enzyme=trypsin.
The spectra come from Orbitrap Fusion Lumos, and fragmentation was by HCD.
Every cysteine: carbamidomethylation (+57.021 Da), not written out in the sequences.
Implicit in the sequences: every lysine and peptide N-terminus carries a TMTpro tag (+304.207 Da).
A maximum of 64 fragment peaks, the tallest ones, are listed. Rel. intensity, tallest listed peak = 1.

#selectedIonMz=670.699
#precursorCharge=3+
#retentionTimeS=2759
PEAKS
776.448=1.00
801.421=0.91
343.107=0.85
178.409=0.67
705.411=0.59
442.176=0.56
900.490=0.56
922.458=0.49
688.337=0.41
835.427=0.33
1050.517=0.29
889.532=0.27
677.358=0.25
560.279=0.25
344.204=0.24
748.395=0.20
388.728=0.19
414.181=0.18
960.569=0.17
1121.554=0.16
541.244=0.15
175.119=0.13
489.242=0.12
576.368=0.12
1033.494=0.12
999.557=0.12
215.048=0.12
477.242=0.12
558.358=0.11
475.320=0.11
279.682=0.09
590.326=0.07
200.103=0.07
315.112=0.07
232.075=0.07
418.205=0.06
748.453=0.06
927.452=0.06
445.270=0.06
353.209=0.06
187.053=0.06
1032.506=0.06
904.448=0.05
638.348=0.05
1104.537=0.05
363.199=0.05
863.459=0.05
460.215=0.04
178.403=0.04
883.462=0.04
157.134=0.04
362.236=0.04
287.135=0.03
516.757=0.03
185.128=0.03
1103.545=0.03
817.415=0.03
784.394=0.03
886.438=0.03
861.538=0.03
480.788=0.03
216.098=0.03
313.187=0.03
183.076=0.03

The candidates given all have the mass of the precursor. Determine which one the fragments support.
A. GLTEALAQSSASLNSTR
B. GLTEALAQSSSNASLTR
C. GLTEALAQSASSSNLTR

A fits best.

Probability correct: 99%
Explained peaks: 175.119 is y1, 363.199 is y3, 477.242 is y4, 590.326 is y5, 677.358 is y6, 748.395 is y7, 835.427 is y8, 922.458 is y9, 1050.517 is y10, 1121.554 is y11, 362.236 is b1, 475.320 is b2, 576.368 is b3, 705.411 is b4, 776.448 is b5, 889.532 is b6, 960.569 is b7, 460.215 is y4-NH3, 817.415 is y8-H2O, 904.448 is y9-H2O, 1032.506 is y10-H2O, 1033.494 is y10-NH3, 516.757 is y10-H2O++, 1103.545 is y11-H2O, 1104.537 is y11-NH3, 558.358 is b3-H2O, 748.453 is a5, 861.538 is a6, 157.134 is int. AL-CO, 185.128 is int. AL, 200.103 is int. AQ, 216.098 is int. QS, 287.135 is int. AQS, 313.187 is int. LAQ